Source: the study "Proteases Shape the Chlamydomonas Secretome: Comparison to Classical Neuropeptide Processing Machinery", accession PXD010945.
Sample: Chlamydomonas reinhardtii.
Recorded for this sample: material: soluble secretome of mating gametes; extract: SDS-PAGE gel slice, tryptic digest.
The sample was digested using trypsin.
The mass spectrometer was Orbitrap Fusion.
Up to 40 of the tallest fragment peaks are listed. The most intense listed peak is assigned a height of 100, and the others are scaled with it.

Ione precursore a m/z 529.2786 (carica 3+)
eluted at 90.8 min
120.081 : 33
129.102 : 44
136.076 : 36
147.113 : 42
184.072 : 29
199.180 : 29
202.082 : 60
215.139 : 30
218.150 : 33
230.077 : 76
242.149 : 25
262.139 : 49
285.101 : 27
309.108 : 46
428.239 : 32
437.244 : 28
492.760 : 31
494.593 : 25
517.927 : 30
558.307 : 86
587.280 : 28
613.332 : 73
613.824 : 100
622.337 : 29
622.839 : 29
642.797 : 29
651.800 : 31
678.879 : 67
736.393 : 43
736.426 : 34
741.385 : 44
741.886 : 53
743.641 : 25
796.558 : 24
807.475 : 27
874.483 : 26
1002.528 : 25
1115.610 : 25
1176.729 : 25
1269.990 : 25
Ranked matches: {"NDLQLEHTFLLDK": "99%"}
Modifications: none
Theoretical neutral mass: 1584.8148 Da
Intensity explained: 60%
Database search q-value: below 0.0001
Protein match: Fibronectin type-III domain-containing protein (CHLRE_08g383101v5, A0A2K3DI75)
Location: 30-42
Precursor neutral mass: 1584.814 Da
Assigned peaks: Imm-F (120.081), y1-H2O (129.102), y1 (147.113), a2 (202.082), b2 (230.077), int. LQ (242.149), y2 (262.139), y7-H2O²⁺ (428.239), y7²⁺ (437.244), y8-H2O²⁺ (492.760), y9²⁺ (558.307), y10-H2O²⁺ (613.332), y10-NH3²⁺ (613.824), y10²⁺ (622.337), y10²⁺+i (622.839), y11²⁺ (678.879), y12²⁺ (736.393), y6 (736.426), y8 (1002.528), y9 (1115.610)